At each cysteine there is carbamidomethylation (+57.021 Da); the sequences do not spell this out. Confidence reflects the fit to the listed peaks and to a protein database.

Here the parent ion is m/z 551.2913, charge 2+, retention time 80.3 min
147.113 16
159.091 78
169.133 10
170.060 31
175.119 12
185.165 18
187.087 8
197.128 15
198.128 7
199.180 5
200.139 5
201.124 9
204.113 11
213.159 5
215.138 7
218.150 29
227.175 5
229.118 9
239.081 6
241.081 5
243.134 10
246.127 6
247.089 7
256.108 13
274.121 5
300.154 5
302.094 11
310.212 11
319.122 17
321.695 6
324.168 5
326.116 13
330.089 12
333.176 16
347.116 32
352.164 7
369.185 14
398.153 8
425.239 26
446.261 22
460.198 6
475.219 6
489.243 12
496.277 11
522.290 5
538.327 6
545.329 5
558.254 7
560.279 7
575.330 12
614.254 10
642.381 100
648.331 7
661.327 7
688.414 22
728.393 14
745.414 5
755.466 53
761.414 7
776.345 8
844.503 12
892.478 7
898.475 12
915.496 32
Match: WCLPVIDAK, probability 0.99
Molecular formula: C51H80N12O13S; Precursor mass error: -0.7 ppm; Explained intensity: 62%; Cleavages seen: 8 of 8; Protein: Coatomer subunit delta (ARCN1, P48444); Position in protein: 440-448; Order taken from the database: none
Interpreted peaks:
147.113 16 y1
159.091 78 imm W
169.133 10 internal PV-CO
170.060 31 n/a
175.119 12 n/a
185.165 18 internal VI-CO
187.087 8 n/a
197.128 15 internal PV
198.128 7 n/a
199.180 5 n/a
200.139 5 y2-H2O
201.124 9 y2-NH3
204.113 11 n/a
213.159 5 internal VI
215.138 7 n/a
218.150 29 y2
227.175 5 n/a
229.118 9 internal ID
239.081 6 n/a
241.081 5 n/a
243.134 10 n/a
246.127 6 internal CL-CO
247.089 7 n/a
256.108 13 n/a
274.121 5 internal CL
300.154 5 internal IDA
302.094 11 n/a
310.212 11 internal LPV
319.122 17 a2
321.695 6 y6^2
324.168 5 n/a
326.116 13 n/a
330.089 12 n/a
333.176 16 y3
347.116 32 b2
352.164 7 n/a
369.185 14 n/a
398.153 8 n/a
425.239 26 internal PVID
446.261 22 y4
460.198 6 b3
475.219 6 n/a
489.243 12 n/a
496.277 11 internal PVIDA
522.290 5 n/a
538.327 6 n/a
545.329 5 y5
558.254 7 n/a
560.279 7 n/a
575.330 12 n/a
614.254 10 n/a
642.381 100 y6
648.331 7 n/a
661.327 7 n/a
688.414 22 n/a
728.393 14 n/a
745.414 5 n/a
755.466 53 y7
761.414 7 n/a
776.345 8 n/a
844.503 12 n/a
892.478 7 n/a
898.475 12 y8-NH3
915.496 32 y8

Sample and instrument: In terms of species, the sample is from Homo sapiens. Sample conditions: strain: NB4; material: cells; medium: RPMI-1640; method: label-free nanoLC-MS/MS, Q Exactive, Top10 HCD. The fragmentation method was HCD.